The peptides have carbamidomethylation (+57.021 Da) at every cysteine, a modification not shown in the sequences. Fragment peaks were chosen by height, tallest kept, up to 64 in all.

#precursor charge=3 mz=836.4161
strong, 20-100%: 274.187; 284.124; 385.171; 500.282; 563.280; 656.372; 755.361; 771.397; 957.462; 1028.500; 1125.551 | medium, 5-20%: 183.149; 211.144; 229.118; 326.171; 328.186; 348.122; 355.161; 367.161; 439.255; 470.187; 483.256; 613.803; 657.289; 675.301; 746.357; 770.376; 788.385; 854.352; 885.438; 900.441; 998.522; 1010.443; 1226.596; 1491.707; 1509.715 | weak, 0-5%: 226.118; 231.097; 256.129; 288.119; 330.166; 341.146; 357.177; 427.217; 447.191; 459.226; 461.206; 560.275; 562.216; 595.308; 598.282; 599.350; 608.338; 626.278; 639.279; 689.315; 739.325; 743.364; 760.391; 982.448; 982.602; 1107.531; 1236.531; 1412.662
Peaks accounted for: 183.149 [internal LP-CO] | 211.144 [internal LP] | 226.118 [internal PAG] | 229.118 [b2] | 231.097 [internal ET] | 274.187 [y2] | 284.124 [internal PGE] | 288.119 [internal GET] | 326.171 [internal DLP] | 328.186 [b3] | 330.166 [internal TDL] | 348.122 [internal MTD] | 355.161 [internal PAGE] | 385.171 [internal PGET] | 427.217 [internal TDLP] | 439.255 [internal DLPI] | 447.191 [internal DVMT] | 459.226 [b4] | 461.206 [internal MTDL] | 470.187 [internal PAGED] | 483.256 [y4-NH3] | 500.282 [y4] | 560.275 [b5] | 563.280 [y11^2] | 595.308 [internal PIPGET] | 599.350 [y5] | 613.803 [y12^2] | 656.372 [y6] | 657.289 [b6-H2O] | 675.301 [b6] | 746.357 [y15-H2O^2] | 755.361 [y15^2] | 760.391 [a7] | 770.376 [b7-H2O] | 771.397 [y7] | 788.385 [b7] | 885.438 [b8] | 900.441 [y8] | 957.462 [y9] | 998.522 [b9] | 1028.500 [y10] | 1107.531 [y11-H2O] | 1125.551 [y11] | 1226.596 [y12] | 1412.662 [y14] | 1491.707 [y15-H2O] | 1509.715 [y15]
Best match: LDVMTDLPIPGETPAGEDGVPEVR
Chance of being right: 99%
Molecular formula: C108H175N27O39S
Theoretical neutral mass: 2506.2261 Da
Precursor mass error: +0.1 ppm
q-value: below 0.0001
Protein match: Iron-sulfur cluster assembly factor IBA57 homolog, mitochondrial (CTHT_0070650, G0SHN3)
Taxon: Chaetomium thermophilum
Precursor neutral mass: 2506.226 Da

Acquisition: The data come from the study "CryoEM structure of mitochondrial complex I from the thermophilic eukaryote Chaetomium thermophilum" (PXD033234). The sample is from Thermochaetoides thermophila. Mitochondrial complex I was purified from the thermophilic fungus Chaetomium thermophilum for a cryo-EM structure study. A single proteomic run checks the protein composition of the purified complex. Sample details: material: purified mitochondrial complex I. Proteolysis: trypsin. Fragmentation: HCD; instrument: Orbitrap Fusion Lumos.